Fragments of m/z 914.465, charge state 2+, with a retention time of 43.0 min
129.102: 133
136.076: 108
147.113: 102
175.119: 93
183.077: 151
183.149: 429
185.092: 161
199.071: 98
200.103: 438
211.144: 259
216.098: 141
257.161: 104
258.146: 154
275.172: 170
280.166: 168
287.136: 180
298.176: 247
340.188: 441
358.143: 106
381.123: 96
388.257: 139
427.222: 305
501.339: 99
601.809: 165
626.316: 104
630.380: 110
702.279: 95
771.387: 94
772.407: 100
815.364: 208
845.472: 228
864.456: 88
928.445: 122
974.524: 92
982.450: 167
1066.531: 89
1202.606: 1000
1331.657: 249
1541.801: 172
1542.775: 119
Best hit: AQSPIEPMESQELIQK
Estimated confidence: very strong, 99%
Molecular formula: C78H130N20O28S
Calculated monoisotopic mass: 1826.9084 Da
Matched intensity: 83%
Bond coverage: 11 of 15
Observed mass: 1826.915 Da
Fragment assignments:
- 1202.61: y10
- 340.19: int PIE
- 200.10: b2
- 183.15: int PI-CO
- 427.22: int SPIE
- 211.14: int PI
- 1331.66: y11
- 298.18: int SPI
- 845.47: y7
- 287.14: b3
- 1541.80: y13
- 275.17: y2
- 280.17: int SPI-H2O
- 601.81: y10²⁺
- 185.09: int SP
- 258.15: y2-NH3
- 183.08: b2-NH3
- 216.10: int QS
- 388.26: y3
- 129.10: y1-H2O
- 630.38: y5
- 358.14: int EPM
- 257.16: y2-H2O
- 626.32: b6
- 147.11: y1
- 501.34: y4
- 702.28: int PMESQE
- 771.39: y13²⁺
- 974.52: y8

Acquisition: Enzyme: trypsin. Fragment ions were generated by HCD.